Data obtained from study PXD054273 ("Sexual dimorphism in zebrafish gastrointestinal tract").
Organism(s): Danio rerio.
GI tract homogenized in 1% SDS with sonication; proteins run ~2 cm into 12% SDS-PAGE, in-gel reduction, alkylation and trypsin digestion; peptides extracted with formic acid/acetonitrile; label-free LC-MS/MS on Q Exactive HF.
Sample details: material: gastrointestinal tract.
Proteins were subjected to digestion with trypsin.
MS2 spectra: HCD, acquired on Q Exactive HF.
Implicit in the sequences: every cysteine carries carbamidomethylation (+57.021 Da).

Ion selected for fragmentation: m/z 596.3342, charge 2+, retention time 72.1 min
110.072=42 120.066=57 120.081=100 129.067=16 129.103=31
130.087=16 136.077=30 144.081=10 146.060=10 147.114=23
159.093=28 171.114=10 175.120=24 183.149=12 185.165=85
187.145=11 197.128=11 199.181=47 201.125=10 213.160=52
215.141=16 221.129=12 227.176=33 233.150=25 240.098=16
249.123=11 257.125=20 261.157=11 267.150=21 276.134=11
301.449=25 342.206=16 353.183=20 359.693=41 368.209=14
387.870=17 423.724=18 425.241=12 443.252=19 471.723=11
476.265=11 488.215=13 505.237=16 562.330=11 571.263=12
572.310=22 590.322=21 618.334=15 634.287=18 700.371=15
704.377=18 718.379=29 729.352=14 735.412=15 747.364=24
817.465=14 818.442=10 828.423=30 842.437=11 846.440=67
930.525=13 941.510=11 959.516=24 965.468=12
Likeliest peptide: LVETFQQLIT (0.99)
Mods: none | Calculated monoisotopic mass: 1190.6547 Da | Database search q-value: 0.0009
Identified fragments:
120.066: y1
233.150: y2
213.160: b2
342.206: b3
443.252: b4
590.322: b5
718.379: b6
846.440: b7
959.516: b8
215.141: y2-H2O
425.241: b4-H2O
572.310: b5-H2O
700.371: b6-H2O
828.423: b7-H2O
941.510: b8-H2O
185.165: a2
562.330: a5
818.442: a7
199.181: int. LI-CO
221.129: int. TF-CO
227.176: int. LI
249.123: int. TF
257.125: int. QQ
276.134: int. FQ
120.081: immonium F